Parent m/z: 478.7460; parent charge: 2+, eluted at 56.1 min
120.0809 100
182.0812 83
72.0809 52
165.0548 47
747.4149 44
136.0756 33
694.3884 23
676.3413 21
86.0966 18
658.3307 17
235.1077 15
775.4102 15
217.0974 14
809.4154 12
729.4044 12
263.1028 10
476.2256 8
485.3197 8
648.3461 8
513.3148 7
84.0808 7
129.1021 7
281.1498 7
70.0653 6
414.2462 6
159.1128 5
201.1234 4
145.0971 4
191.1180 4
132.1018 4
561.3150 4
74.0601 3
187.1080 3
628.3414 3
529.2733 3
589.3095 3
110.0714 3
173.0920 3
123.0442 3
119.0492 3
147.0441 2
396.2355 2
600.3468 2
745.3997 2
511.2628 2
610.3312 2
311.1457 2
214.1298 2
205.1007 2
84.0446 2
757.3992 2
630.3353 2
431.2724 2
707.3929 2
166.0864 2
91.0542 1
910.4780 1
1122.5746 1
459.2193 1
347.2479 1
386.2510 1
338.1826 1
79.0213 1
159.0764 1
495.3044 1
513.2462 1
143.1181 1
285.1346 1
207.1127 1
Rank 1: FDGRISVY, probability 99%
Formula: C44H65N11O13; Calculated monoisotopic mass: 955.4763 Da; Bonds covered: 6 of 7; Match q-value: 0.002; From protein: Protein transport protein Sec31A (SEC31A, O94979); Position in protein: 324-331; Measured neutral mass: 955.477 Da; Stretches of unproven order: G3-R4
Ion assignments: imm(V) (72.08), imm(L/I) (86.10), imm(F) (120.08), imm(Y) (136.08), int(SV-CO) (159.11), y1 (182.08), int(SV) (187.11), int(IS) (201.12), int(GR) (214.13), a2 (235.11), b2 (263.10), y2 (281.15), int(GRIS) (414.25), b4 (476.23), a5 (561.32), b5 (589.31), a6 (648.35), b6-H2O (658.33), b6 (676.34), y6 (694.39), a7 (747.41), b7-H2O (757.40), b7 (775.41), y7 (809.42)

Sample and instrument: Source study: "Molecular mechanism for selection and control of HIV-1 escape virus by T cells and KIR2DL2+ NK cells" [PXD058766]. The study covers Homo sapiens and Human immunodeficiency virus 1. Conditions of this sample: strain: CD4.221-C*12:02; material: B lymphoblastoid cells; treatment: HIV-1 NL4-3 PolV472A infection; genotype: virus Pol V472A mutant; time: 3 days post infection; extract: HLA class I peptides (W6/32 immunoprecipitation); fraction: even fraction pool. A protease was not used on the sample before the peptides were measured. Run on Q Exactive HF.